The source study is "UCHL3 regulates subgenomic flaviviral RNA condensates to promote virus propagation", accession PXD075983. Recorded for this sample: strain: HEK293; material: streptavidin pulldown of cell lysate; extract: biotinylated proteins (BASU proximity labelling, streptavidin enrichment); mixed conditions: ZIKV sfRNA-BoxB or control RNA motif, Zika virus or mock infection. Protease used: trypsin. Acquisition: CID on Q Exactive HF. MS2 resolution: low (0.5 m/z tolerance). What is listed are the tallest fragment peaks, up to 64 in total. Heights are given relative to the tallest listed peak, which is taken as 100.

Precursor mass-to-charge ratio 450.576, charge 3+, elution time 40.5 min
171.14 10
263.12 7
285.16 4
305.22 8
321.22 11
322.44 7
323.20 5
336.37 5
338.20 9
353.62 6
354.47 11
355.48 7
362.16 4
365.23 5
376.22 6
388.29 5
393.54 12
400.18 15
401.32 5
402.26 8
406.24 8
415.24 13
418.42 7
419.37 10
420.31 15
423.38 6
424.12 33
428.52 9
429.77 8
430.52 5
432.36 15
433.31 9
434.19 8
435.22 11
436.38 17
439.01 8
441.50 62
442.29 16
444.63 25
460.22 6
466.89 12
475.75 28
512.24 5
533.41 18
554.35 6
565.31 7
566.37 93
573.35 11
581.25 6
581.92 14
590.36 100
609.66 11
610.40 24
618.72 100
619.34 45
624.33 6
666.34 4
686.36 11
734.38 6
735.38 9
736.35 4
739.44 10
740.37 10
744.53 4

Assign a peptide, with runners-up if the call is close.
LGNDFHTNK[+304.2071] (firm, 99%)

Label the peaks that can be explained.
y2 +NK[+304.2071] at 565.31; y4^2 +HT at 402.26; y5^2 +F at 475.75; y6^2 +D at 533.41; y7^2 +N at 590.36; y8^2 +G at 618.72; b2 +LG at 171.14; b3 +N at 285.16; b4 +D at 400.18; b8-18^2 at 441.50; p-18^3 at 444.63; b4 M+1 at 401.32